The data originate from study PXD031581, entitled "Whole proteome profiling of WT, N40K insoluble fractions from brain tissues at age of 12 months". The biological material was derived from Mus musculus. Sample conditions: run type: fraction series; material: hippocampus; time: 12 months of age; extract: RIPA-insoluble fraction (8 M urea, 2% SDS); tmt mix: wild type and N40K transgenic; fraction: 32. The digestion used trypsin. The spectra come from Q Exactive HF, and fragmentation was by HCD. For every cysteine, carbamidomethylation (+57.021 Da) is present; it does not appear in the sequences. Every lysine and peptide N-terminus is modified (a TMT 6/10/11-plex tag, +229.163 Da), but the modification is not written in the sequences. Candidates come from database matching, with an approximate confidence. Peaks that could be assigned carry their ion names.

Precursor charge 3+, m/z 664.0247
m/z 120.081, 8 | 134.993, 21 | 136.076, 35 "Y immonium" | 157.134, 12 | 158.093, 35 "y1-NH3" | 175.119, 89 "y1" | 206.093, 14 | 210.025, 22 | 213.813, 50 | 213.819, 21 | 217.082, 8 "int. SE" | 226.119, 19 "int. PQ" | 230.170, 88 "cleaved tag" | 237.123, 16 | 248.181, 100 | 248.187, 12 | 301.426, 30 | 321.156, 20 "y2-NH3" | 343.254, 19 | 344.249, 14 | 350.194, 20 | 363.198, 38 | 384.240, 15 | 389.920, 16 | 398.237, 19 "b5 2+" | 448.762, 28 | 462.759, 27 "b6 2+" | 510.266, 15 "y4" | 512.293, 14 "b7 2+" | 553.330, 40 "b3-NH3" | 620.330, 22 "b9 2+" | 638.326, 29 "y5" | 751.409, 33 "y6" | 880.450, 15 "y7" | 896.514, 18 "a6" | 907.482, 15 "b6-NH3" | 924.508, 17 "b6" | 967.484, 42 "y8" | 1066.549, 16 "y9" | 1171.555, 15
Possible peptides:
1. RPSPQEVSELQATYR, probability 0.99
Calculated monoisotopic mass: 1989.0482 Da; Explained intensity: 57%; Cleavages seen: 8 of 14